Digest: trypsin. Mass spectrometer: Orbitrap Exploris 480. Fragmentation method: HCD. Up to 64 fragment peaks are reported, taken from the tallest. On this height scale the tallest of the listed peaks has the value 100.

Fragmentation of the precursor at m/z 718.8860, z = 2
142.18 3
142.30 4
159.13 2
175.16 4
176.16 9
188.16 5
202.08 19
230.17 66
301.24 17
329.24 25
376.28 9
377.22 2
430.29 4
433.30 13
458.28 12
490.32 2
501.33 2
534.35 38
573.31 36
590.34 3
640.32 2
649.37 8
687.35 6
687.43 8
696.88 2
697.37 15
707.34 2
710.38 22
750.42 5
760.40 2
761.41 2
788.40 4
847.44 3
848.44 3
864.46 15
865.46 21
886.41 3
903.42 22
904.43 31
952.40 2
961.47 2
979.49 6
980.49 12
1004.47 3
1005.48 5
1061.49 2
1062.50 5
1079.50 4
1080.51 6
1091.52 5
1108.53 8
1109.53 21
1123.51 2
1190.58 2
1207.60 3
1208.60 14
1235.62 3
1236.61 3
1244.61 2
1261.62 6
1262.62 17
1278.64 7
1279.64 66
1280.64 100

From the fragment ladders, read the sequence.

The precursor m/z of 718.8860 at charge 2+ translates to a neutral mass of 1435.757 Da.

Stepping through the y ions from the C-terminus, beginning from water plus a proton (19.018):
y1 376.28: +357.26 = K(+229.16)
y2 433.30: +57.02 = G
y3 534.35: +101.05 = T
y4 649.37: +115.02 = D
y5 750.42: +101.05 = T
y6 864.46: +114.04 = N
y7 979.49: +115.03 = D
y8 1108.53: +129.04 = E
Whole peptide (MH+) minus the last y ion: 328.23 = V with the terminal +229.16

b ladder, starting at 1.007 for a proton, read from the N-terminus:
b1 329.24: +328.23 = V with the terminal +229.16
b2 458.28: +129.04 = E
b3 573.31: +115.03 = D
b4 687.35: +114.04 = N
b5 788.40: +101.05 = T
b6 903.42: +115.02 = D
b7 1004.47: +101.05 = T
b8 1061.49: +57.02 = G
From the last b ion up to MH+ less water: 357.26 = K(+229.16)

The peptide matched here is [TMT6plex]-VEDNTDTGK[TMT6plex]; its mass is calculated as 1435.756 Da.

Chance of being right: 99%
What each peak is: 230.17 [intact tag], 534.35 [y3], 573.31 [b3], 329.24 [b1], 903.42 [b6], 301.24 [a1], 864.46 [y6], 433.30 [y2], 458.28 [b2], 376.28 [y1], 1108.53 [y8], 649.37 [y4], 687.35 [b4], 979.49 [y7], 750.42 [y5], 430.29 [a2], 788.40 [b5], 1004.47 [b7], 760.40 [a5], 1061.49 [b8]